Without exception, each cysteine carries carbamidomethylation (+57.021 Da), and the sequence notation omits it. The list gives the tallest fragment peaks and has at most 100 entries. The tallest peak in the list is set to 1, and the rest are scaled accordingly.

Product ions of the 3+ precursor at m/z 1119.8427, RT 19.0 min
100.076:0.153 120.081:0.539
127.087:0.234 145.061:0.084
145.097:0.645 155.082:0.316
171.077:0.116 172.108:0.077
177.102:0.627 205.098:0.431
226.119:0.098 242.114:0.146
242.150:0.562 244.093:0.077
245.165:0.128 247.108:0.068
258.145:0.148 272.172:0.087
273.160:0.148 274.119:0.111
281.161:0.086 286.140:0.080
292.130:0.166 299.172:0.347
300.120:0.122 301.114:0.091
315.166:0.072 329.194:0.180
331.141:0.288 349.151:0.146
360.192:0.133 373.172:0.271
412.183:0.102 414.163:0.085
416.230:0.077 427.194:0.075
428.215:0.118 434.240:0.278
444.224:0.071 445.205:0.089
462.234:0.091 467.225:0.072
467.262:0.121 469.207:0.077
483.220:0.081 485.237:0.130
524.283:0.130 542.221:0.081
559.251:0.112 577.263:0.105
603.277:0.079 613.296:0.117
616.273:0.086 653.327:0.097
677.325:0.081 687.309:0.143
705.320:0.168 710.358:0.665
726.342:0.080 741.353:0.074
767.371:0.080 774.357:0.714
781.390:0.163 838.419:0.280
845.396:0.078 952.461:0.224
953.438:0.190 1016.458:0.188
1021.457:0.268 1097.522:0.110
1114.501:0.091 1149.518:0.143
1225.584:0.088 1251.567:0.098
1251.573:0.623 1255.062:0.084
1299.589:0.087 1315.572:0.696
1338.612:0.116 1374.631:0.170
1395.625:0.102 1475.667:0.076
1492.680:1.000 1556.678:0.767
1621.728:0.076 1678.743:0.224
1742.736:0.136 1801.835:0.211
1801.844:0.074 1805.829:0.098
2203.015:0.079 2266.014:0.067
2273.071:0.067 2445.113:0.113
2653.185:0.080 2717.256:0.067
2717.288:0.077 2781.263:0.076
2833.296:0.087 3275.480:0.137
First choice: none found

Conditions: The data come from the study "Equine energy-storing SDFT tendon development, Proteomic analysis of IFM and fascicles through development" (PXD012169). The material is from Equus caballus. Protease for the digest: trypsin. Instrument for these spectra: Q Exactive.